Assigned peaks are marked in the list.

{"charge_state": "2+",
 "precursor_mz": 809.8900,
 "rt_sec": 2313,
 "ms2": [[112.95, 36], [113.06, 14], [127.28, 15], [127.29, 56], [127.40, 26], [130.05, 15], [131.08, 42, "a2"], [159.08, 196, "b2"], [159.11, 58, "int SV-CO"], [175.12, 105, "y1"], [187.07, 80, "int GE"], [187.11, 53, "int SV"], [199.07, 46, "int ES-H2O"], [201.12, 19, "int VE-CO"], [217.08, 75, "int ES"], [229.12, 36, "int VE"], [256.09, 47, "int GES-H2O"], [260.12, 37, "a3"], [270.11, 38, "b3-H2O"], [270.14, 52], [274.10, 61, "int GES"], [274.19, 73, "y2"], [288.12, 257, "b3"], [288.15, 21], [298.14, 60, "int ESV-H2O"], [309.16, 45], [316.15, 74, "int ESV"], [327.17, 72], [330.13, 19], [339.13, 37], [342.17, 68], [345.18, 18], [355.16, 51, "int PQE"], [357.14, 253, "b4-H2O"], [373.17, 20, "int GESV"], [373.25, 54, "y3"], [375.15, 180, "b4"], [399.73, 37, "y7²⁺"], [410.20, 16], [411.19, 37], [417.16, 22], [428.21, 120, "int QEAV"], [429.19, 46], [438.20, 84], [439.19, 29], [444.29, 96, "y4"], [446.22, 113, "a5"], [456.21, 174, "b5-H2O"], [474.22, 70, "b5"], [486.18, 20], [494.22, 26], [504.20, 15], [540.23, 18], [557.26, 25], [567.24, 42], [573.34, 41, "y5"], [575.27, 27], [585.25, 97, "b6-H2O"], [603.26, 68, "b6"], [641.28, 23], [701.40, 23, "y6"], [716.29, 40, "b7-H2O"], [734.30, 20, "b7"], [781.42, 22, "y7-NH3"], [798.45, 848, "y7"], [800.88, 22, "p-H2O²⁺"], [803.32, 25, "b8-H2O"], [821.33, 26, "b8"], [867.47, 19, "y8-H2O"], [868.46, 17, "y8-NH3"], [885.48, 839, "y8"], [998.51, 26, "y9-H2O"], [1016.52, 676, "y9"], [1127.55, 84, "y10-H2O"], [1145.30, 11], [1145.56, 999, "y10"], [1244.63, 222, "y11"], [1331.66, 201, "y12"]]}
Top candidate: TGESVEMSPQEAVVR
Conf.: very strong, 99%
Next best: n/a
Chemical formula: C66H111N19O26S
Calculated monoisotopic mass: 1617.7668 Da
Bonds covered: 13 of 14
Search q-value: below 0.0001
Protein: Proline--tRNA ligase (proS, A1B1L0)

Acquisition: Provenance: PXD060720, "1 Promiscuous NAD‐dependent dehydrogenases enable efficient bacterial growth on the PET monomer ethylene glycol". The sample was taken from Paracoccus denitrificans SD1. Cell pellets lysed in detergent with heat and sonication, reduced (TCEP), alkylated (iodoacetamide), SP3 cleanup and tryptic digest, C18 desalting; nanoLC C18 reversed-phase, Orbitrap, data-independent acquisition. Conditions of this sample: material: cells. Peptides were produced with trypsin as the protease. Instrument = Orbitrap Exploris 480; fragmentation = HCD.